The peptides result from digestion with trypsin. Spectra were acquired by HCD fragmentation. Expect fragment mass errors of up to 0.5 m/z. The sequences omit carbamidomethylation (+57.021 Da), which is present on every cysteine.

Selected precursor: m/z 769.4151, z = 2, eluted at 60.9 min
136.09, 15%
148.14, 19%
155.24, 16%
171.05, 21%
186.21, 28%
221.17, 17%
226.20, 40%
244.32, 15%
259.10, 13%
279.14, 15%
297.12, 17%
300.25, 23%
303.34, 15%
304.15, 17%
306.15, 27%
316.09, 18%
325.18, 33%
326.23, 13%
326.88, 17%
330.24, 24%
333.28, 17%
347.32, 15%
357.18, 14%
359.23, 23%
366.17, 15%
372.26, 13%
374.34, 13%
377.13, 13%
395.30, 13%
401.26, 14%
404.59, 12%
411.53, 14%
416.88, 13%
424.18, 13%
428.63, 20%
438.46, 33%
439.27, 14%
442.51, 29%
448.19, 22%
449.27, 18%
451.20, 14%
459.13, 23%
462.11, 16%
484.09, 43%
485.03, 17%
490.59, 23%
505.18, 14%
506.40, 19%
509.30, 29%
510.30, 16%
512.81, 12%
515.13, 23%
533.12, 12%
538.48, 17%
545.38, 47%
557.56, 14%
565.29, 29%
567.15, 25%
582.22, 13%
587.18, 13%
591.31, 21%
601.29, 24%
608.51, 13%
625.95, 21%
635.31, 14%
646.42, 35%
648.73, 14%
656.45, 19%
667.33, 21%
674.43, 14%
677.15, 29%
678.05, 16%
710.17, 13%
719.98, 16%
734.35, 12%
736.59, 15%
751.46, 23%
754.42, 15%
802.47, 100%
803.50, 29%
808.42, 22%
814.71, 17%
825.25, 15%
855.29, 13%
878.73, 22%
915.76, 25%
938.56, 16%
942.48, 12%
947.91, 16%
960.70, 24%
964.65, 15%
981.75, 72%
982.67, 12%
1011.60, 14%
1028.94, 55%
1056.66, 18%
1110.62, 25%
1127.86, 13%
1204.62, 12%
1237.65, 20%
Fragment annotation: 333.28: y3, 448.19: y4, 545.38: y5, 646.42: y6, 802.47: y8, 515.13: y10 2+, 1127.86: y11, 677.15: y13 2+, 186.21: b2, 736.59: b7, 1011.60: y10-NH3, 803.50: y8 isotope
Possible peptides:
1. ANPQVIIGVTPDDAK	0.99
Chemical formula: C67H112N18O23 | Calculated mass: 1536.8148 Da | Mass error: +0.6 ppm | Bonds covered: 8 of 14 | Source protein: Metal binding protein, putative (DR_B0007, Q9RZV4) | Order not shown by the fragments: A1-N2, P3-Q4, G8-V9, D13-K15